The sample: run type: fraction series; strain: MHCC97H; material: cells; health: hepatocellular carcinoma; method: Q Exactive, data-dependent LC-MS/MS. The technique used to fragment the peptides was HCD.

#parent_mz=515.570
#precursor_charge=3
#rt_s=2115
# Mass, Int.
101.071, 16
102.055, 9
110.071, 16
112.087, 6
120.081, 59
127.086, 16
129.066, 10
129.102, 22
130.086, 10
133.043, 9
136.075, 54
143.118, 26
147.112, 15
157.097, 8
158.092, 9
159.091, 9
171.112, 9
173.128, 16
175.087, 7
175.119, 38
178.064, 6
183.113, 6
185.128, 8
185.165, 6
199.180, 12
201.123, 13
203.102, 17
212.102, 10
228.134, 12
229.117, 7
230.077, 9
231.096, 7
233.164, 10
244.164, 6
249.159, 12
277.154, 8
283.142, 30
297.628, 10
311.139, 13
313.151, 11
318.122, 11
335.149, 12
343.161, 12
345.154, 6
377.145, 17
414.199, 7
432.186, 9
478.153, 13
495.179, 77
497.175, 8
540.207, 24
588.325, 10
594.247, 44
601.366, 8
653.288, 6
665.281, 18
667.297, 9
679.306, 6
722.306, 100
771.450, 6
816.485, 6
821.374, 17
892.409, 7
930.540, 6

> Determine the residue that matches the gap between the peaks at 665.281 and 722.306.
They sit 57.025 apart, and that matches glycine (G) (residue mass 57.021).

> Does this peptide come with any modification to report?
Yes, the following: carbamidomethylation on C11 and carbamidomethylation on C12.

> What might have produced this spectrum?
YFNDIAVGAVC[Carbamidomethyl]C[Carbamidomethyl]R
Match confidence: 99%

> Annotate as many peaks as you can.
y1 +R at 175.119; y2 +C[Carbamidomethyl] at 335.149; y3 +C[Carbamidomethyl] at 495.179; y4 +V at 594.247; y4++ at 297.628; y5 +A at 665.281; y6 +G at 722.306; y7 +V at 821.374; y8 +A at 892.409; b2 +YF at 311.139; b4 +ND at 540.207; b5 +I at 653.288; y1-NH3 at 158.092; y2-NH3 at 318.122; y3-NH3 at 478.153; a2 at 283.142; GA-CO internal at 101.071; GA internal at 129.066; VG-CO internal at 129.102; AV-CO internal at 143.118; VG internal at 157.097; AV internal at 171.112; IA internal at 185.128; DI-CO internal at 201.123; AVG internal at 228.134; DI internal at 229.117; ND internal at 230.077; NDI internal at 343.161; FND internal at 377.145; NDIA internal at 414.199; immonium R-NH3 at 112.087; immonium F at 120.081; immonium C(cam) at 133.043; immonium Y at 136.075

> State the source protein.
N-alpha-acetyltransferase 50 (NAA50, Q9GZZ1), residues 50 to 62.